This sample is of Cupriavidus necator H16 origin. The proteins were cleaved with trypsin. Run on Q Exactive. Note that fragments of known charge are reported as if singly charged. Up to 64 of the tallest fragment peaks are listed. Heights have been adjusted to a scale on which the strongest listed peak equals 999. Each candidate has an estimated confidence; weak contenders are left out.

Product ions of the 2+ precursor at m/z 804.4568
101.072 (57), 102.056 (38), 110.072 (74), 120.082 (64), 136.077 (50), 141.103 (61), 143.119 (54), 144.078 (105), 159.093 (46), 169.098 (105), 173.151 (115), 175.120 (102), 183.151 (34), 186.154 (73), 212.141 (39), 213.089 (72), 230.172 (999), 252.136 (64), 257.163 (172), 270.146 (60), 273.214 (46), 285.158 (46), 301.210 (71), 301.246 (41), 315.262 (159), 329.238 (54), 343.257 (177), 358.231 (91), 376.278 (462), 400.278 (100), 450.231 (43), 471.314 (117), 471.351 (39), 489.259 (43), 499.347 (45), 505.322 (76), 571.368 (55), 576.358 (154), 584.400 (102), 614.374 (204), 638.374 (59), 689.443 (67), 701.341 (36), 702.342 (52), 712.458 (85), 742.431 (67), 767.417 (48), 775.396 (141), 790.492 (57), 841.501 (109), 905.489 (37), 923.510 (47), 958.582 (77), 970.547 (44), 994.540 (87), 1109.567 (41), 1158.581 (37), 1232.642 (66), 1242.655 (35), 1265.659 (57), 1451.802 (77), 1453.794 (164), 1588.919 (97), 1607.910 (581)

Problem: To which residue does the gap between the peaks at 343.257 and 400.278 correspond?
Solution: The gap comes to 57.021. The residue that fits is glycine (G), residue mass 57.021.

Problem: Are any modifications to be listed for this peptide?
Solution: Yes, the peptide carries a TMT 6/10/11-plex tag on the N-terminus and a TMT 6/10/11-plex tag on K11.

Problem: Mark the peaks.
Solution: 102.056 -> Imm-E; 120.082 -> Imm-F; 230.172 -> cleaved tag; 315.262 -> a1; 343.257 -> b1; 376.278 -> y1; 400.278 -> b2; 471.351 -> a3; 489.259 -> y7-NH3²⁺; 499.347 -> b3; 614.374 -> b4; 638.374 -> y3; 742.431 -> b6; 767.417 -> y4; 841.501 -> b7; 905.489 -> y6-H2O; 923.510 -> y6; 970.547 -> b8; 994.540 -> y7; 1109.567 -> y8; 1232.642 -> b10; 1265.659 -> y10; 1607.910 -> precursor

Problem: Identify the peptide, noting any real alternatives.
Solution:
1. [TMT6plex]-IGVDAGVEFDK[TMT6plex] (confidence 99%)

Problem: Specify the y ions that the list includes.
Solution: y1, y3, y4, y6, y7, y8 and y10.

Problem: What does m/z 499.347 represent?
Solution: The ion observed at m/z 499.347 is b3. It represents the first 3 residues (IGV), charge 1+.

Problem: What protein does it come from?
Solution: MFS transporter (BJN34_07015, A0A1U9UN47), residues 165 to 175; the same sequence is also encoded elsewhere (other genes: 3).

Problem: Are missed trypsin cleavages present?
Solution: None were missed.